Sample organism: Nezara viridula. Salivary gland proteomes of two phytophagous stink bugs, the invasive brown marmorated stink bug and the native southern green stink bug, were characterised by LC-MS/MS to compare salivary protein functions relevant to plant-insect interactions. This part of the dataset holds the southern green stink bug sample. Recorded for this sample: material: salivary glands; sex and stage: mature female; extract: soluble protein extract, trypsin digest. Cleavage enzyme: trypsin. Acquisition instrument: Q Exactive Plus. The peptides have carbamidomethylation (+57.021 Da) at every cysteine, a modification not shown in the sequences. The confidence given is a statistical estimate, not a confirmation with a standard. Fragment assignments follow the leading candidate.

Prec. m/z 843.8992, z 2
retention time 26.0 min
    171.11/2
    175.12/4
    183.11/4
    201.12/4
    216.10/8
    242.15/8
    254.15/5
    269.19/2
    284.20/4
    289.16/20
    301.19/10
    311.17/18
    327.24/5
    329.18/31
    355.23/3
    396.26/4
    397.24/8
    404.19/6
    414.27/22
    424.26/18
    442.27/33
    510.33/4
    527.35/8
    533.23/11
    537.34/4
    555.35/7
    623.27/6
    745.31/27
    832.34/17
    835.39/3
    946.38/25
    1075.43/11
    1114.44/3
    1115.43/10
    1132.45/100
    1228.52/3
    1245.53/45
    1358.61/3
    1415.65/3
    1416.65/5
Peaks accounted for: 175.12 = y1, 289.16 = y3, 404.19 = y4, 533.23 = y5, 745.31 = y7, 832.34 = y8, 946.38 = y9, 1075.43 = y10, 1132.45 = y11, 1245.53 = y12, 623.27 = y12^2+, 1358.61 = y13, 1415.65 = y14, 201.12 = b2, 329.18 = b4, 442.27 = b5, 555.35 = b6, 1114.44 = y11-18, 1115.43 = y11-17, 183.11 = b2-18, 254.15 = b3-18, 311.17 = b4-18, 424.26 = b5-18, 537.34 = b6-18, 301.19 = a4, 414.27 = a5, 527.35 = a6, 171.11 = internal GL, 216.10 = internal SAG, 242.15 = internal AGL, 284.20 = internal GLI, 355.23 = internal AGLI, 1416.65 = y14 isotope
Assignment: LSAGLIGENSPDEDGGR (99%)
Matched intensity: 94%; Bonds covered: 13 of 16; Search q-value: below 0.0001; Protein: 3-hydroxyacyl-CoA dehydrogenase type-2 (NEZAVI_LOCUS10563, A0A9P0HGJ1); Location: 125-141; Taxon: Nezara viridula; Neutral mass: 1685.784 Da